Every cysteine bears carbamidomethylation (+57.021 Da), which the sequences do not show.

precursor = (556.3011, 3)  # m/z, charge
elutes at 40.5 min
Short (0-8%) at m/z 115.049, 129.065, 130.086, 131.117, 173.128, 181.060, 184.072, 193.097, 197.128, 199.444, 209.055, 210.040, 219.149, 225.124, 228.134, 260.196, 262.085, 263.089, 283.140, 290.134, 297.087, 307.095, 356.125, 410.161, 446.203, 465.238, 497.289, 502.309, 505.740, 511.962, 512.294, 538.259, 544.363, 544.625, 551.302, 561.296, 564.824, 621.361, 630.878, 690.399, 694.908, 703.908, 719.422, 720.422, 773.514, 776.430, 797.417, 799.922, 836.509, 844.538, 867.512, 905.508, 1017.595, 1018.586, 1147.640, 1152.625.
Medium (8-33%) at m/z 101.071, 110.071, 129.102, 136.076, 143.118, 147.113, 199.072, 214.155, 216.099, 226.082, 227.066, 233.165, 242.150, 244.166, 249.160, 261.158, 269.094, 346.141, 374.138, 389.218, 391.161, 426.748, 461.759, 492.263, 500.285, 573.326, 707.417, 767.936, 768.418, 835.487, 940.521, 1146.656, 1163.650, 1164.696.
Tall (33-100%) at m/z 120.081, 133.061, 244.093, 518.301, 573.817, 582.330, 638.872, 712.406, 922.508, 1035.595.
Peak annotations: {"y1": 147.113, "y2": 260.196, "y5": 707.417, "y7": 922.508, "y7²⁺": 461.759, "y8": 1035.595, "y8²⁺": 518.301, "y9": 1163.650, "y9²⁺": 582.330, "y10²⁺": 638.872, "y11²⁺": 712.406, "y12²⁺": 776.430, "b2": 244.093, "b3": 391.161, "y1-H2O": 129.102, "y1-NH3": 130.086, "y5-NH3": 690.399, "y9-H2O²⁺": 573.326, "y9-NH3²⁺": 573.817, "b2-H2O": 226.082, "b2-NH3": 227.066, "b3-NH3": 374.138, "a2": 216.099, "internal LQ-CO": 214.155, "internal FL-CO": 233.165, "internal LQ": 242.150, "internal FL": 261.158, "internal QFL": 389.218, "imm Q": 101.071, "imm F": 120.081, "imm Y": 136.076}
Match: DQFLQLSQYRQLK
Estimated confidence: almost certain
Molecular formula: C75H119N21O22
Mass error: -1.4 ppm
Source protein: GDH/6PGL endoplasmic bifunctional protein (H6PD, O95479)
Neutral mass: 1665.881 Da
Residues the ladder does not order: S7-Q8, Y9-Q11

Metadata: The biological source of the sample is Homo sapiens. Proteolysis was carried out with trypsin. Tandem mass spectra were obtained by HCD.